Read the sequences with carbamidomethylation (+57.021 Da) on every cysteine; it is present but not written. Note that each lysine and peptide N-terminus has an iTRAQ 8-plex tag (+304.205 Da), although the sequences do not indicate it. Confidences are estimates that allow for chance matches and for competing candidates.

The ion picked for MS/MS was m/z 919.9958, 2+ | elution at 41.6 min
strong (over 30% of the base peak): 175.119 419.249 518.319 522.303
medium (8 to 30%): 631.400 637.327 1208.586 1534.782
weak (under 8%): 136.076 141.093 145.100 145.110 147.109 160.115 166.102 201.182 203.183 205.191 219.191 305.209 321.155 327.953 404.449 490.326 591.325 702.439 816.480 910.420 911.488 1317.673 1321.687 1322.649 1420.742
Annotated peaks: y4 (522.30), b1 (419.25), b2 (518.32), y1 (175.12), b3 (631.40), y10 (1208.59), b5 (816.48), a2 (490.33), p-17^2+ (911.49), y11 (1321.69), y7 (910.42), y12 (1420.74), b4 (702.44), b9 (1317.67), tag ion (305.21)
Possible identities:
* NVIANINNCLSFR 99%
Formula: C72[13C]7H131N24[15N]O23S
Calculated monoisotopic mass: 1837.9776 Da
Error: -0.3 ppm
Matched intensity: 71%
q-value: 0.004
Observed mass: 1837.977 Da
Termini: one end was not made by the enzyme

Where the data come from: Digestion: trypsin. The measurements were made on Q Exactive.